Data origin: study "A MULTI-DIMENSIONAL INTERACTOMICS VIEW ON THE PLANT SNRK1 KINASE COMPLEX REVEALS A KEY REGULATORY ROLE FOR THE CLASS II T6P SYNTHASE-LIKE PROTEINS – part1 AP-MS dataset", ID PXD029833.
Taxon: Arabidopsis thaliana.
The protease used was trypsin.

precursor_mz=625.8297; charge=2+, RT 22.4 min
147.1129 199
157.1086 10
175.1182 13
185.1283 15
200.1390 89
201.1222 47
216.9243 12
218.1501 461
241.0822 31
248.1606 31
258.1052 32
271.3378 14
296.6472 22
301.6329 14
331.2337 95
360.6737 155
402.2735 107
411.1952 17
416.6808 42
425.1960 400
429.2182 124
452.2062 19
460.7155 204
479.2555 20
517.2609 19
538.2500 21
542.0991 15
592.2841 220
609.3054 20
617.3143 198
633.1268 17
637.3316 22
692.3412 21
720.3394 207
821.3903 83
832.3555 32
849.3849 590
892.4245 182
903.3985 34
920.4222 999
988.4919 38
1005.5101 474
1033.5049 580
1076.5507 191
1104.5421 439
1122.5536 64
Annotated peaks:
mz,ion
147.1129,y1
218.1501,y2
331.2337,y3
402.2735,y4
429.2182,b4
592.2841,b5
296.6472,b5++
720.3394,b6
360.6737,b6++
849.3849,b7
425.1960,b7++
920.4222,b8
460.7155,b8++
1033.5049,b9
517.2609,b9++
1104.5421,b10
200.1390,y2-H2O
201.1222,y2-NH3
832.3555,b7-NH3
416.6808,b7-NH3++
903.3985,b8-NH3
452.2062,b8-NH3++
821.3903,a7
892.4245,a8
1005.5101,a9
1076.5507,a10
617.3143,precursor-NH3++
185.1283,int AI
Peptide: RSNAYQEAIAK, probability 99%
Modified residues: none
Calculated mass: 1249.6415 Da
Mass error: +2.7 ppm
Explained intensity: 94%
Neutral mass: 1249.645 Da
Residues the ladder does not order: R1-A4